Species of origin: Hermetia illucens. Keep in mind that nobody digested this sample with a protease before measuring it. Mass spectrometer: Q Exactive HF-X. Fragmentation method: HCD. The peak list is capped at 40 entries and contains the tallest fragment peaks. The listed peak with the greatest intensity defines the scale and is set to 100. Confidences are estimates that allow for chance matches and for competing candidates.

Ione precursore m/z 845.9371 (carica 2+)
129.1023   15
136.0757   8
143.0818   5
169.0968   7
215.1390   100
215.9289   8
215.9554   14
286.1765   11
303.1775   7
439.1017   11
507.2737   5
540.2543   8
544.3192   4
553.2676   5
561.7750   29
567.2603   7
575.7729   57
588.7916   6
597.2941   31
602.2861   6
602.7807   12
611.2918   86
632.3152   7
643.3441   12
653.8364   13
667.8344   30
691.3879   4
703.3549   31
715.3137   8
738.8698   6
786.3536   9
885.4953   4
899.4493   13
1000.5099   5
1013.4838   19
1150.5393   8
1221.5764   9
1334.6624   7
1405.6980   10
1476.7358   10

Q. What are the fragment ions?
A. 215.1390 -> y2; 286.1765 -> y3; 143.0818 -> b2; 715.3137 -> b7; 786.3536 -> b8; 1013.4838 -> b10; 1150.5393 -> b11; 575.7729 -> b11(2+); 1221.5764 -> b12; 611.2918 -> b12(2+); 1334.6624 -> b13; 667.8344 -> b13(2+); 1405.6980 -> b14; 703.3549 -> b14(2+); 1476.7358 -> b15; 738.8698 -> b15(2+); 567.2603 -> b11-17(2+); 602.2861 -> b12-18(2+); 602.7807 -> b12-17(2+); 169.0968 -> internal AP; 136.0757 -> Y immonium

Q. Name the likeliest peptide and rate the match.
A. AASYNAHAINHAIAAPV
Probability: 0.99
Runners-up: none close